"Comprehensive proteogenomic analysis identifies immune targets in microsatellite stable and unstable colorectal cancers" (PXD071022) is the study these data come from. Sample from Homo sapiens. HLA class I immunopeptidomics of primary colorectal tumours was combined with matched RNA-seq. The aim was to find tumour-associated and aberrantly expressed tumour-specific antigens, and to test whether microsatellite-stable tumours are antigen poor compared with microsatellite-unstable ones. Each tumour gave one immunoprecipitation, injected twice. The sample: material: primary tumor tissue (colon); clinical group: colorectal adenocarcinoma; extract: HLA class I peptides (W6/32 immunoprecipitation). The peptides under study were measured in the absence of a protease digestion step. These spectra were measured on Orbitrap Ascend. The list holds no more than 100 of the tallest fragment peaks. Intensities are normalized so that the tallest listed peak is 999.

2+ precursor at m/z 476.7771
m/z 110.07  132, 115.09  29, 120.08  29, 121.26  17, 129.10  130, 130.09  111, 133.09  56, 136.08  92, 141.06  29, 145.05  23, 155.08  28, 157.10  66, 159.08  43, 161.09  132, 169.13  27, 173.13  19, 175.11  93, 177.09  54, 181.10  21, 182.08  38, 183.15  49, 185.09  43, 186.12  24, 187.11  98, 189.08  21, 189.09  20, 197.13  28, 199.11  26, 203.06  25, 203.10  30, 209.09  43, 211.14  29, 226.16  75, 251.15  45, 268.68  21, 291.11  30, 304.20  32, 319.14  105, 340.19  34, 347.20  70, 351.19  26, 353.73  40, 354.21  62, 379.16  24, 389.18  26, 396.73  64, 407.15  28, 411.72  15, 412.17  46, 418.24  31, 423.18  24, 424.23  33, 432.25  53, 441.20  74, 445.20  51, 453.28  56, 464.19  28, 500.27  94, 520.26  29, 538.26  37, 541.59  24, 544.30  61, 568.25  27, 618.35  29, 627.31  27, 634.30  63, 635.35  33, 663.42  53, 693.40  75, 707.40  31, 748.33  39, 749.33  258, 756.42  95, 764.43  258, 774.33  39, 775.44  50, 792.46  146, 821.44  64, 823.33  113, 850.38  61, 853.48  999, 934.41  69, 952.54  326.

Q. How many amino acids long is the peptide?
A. A total of 9 residues.

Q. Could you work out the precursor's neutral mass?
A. 951.540 Da, obtained as 2 × (m/z − 1.00728).

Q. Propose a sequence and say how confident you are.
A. VPKQPLEAA - high, 99%

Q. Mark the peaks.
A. [(161.09, "y2"), (169.13, "a2"), (197.13, "b2"), (340.19, "int PLE"), (354.21, "int PKQ"), (396.73, "b7^2"), (418.24, "y8-H2O^2"), (432.25, "b8^2"), (453.28, "b4"), (500.27, "y5"), (663.42, "b6"), (693.40, "int PKQPLE"), (756.42, "y7"), (775.44, "b7-NH3"), (792.46, "b7"), (853.48, "y8"), (952.54, "prec")]

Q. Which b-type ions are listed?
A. b2, b4, b6, b7 and b8.